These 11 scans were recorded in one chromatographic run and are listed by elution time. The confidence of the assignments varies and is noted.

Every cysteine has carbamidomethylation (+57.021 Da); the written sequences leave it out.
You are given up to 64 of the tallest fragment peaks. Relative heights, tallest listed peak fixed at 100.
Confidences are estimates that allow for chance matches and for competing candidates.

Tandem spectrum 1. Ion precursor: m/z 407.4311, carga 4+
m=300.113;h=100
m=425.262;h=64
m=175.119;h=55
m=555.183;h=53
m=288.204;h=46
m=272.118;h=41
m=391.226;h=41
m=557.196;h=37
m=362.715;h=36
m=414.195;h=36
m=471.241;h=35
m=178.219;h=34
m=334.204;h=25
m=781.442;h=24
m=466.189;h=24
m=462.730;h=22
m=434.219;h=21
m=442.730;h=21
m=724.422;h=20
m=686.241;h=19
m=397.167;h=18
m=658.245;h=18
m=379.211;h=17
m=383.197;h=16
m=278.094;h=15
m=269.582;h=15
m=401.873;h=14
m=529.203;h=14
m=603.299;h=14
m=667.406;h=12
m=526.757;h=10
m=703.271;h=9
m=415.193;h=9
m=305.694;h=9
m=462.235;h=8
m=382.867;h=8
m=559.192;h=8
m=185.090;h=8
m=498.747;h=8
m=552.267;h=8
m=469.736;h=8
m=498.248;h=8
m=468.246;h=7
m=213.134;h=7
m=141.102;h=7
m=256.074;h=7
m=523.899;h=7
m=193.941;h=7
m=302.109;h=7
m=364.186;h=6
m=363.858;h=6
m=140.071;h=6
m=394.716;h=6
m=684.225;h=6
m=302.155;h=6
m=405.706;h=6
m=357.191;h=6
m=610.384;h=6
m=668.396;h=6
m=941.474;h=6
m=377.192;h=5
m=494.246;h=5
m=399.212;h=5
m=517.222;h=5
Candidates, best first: no peptide assigned

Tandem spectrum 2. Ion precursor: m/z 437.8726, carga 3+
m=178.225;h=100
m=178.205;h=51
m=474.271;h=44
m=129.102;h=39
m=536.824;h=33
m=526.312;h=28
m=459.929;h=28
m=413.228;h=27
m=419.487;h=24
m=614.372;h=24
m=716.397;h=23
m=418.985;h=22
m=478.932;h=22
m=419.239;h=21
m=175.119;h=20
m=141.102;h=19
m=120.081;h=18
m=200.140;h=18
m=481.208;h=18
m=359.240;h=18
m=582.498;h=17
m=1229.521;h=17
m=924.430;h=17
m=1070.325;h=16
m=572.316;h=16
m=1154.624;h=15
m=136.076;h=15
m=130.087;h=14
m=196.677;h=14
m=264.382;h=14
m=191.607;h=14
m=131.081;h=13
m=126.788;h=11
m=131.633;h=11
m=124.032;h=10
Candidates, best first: no confident match

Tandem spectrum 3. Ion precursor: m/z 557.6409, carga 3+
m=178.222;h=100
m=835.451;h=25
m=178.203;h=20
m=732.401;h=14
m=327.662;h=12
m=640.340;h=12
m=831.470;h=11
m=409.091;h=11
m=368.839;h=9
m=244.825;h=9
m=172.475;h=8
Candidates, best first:
#1 ATK[+114.0429]PQPVNTSSVTVK	possible, 60%
Ion assignments: 640.340 -> b5, 835.451 -> y8

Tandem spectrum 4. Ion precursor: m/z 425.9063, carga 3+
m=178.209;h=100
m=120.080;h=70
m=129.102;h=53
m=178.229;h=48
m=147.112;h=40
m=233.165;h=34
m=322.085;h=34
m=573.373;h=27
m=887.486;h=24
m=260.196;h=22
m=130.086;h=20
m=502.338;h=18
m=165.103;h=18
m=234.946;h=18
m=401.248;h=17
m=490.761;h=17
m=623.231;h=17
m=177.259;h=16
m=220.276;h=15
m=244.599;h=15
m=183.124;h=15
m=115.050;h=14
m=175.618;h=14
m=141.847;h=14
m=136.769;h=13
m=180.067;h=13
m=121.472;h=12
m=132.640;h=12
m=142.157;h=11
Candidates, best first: not identified

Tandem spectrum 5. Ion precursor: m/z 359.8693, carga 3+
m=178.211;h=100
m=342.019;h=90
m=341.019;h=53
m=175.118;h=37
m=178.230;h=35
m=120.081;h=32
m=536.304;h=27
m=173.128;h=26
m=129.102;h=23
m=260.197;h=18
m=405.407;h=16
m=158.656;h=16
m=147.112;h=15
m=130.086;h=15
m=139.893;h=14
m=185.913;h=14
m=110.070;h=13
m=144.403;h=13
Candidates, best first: none found

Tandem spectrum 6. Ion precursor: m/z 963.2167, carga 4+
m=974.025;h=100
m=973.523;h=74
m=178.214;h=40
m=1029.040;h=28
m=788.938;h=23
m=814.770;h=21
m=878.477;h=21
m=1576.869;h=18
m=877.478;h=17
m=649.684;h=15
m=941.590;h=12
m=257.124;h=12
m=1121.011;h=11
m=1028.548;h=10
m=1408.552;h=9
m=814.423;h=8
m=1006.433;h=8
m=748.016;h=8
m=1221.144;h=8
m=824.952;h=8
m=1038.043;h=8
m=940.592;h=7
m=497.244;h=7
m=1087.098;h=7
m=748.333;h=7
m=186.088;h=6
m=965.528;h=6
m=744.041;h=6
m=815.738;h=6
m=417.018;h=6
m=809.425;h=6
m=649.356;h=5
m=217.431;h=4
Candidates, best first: unidentified

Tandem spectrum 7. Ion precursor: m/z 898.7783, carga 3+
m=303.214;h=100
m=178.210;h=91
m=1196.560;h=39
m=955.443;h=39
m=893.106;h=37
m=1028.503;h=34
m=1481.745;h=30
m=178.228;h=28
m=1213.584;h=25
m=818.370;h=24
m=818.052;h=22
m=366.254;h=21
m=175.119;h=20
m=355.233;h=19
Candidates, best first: no peptide assigned

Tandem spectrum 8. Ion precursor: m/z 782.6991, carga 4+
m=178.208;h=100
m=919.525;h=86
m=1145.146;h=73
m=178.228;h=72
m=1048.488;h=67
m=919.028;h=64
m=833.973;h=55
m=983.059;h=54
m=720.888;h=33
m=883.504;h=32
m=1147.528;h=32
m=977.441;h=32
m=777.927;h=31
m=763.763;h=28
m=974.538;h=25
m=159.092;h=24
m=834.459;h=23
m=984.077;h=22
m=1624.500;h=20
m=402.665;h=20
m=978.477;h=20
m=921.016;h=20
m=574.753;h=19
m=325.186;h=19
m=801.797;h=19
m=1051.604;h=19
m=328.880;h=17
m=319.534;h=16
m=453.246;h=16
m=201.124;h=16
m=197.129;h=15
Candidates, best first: no peptide assigned

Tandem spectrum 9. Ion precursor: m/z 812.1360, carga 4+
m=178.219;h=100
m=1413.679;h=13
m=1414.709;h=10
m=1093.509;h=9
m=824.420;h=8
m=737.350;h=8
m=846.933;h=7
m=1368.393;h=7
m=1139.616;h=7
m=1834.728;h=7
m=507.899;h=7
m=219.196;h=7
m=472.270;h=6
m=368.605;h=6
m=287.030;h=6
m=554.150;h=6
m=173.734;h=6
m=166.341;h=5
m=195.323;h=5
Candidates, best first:
#1 AQGCISLEALNK[+114.0429]HVDECLDGPSISENFK	possible, 55%
Ion assignments: 824.420 -> y7, 1093.509 -> y10

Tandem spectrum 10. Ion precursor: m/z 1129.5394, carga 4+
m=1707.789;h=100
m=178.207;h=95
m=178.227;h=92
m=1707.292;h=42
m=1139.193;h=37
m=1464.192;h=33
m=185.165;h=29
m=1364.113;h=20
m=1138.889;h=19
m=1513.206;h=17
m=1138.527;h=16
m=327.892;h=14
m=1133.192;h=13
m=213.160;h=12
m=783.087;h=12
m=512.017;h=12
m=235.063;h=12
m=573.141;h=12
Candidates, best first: no confident match

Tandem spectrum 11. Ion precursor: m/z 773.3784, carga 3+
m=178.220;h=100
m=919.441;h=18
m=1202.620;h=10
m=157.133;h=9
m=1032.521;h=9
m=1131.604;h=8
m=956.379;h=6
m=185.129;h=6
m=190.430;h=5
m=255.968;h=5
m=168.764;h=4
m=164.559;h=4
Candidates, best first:
#1 MK[+114.0429]TYDTYVGIGWLIPGM[+15.9949]DK	possible, 60%
Ion assignments: 1032.521 -> y9, 1202.620 -> y11

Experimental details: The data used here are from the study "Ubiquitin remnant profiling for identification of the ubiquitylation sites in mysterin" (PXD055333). Material from Homo sapiens was analysed. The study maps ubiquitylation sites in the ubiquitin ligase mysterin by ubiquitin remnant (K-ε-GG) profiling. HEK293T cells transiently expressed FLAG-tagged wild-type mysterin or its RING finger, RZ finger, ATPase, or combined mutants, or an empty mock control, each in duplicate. Conditions of this sample: strain: HEK293T; material: cells; extract: K-ε-GG ubiquitin remnant peptide enrichment. Digestion enzyme: trypsin. The instrument in this experiment was Orbitrap Fusion Lumos; ions were fragmented by HCD.